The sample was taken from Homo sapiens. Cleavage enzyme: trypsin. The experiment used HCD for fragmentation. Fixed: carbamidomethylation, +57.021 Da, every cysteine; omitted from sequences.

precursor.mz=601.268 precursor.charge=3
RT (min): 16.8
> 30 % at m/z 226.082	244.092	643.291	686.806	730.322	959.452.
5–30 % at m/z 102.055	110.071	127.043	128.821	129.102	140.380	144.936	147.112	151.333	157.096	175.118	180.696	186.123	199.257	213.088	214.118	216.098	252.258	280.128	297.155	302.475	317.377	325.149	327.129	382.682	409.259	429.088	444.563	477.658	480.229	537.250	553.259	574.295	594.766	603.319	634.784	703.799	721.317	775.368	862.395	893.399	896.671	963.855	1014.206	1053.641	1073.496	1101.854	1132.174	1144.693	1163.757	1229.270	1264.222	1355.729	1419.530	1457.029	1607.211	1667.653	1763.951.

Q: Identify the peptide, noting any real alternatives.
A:
1. ENVSSPDNPSGN[+0.9840]GKQDR - confident

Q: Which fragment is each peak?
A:
102.055,a1
175.118,y1
186.123,internal GK
213.088,internal PD
214.118,internal NV
216.098,a2
226.082,b2-H2O
244.092,b2
325.149,b3-H2O
327.129,internal PDN
480.229,y9(2+)
537.250,y10(2+)
594.766,y11(2+)
603.319,y5
634.784,y12-NH3(2+)
643.291,y12(2+)
686.806,y13(2+)
721.317,y14-H2O(2+)
730.322,y14(2+)
775.368,y7
862.395,y8
959.452,y9
1073.496,y10

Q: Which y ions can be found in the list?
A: y1, y5, y7, y8, y9, y10, y11, y12, y13 and y14.

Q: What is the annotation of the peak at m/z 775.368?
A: m/z 775.368: y7, the last 7 residues (GNGKQDR), charge 1+.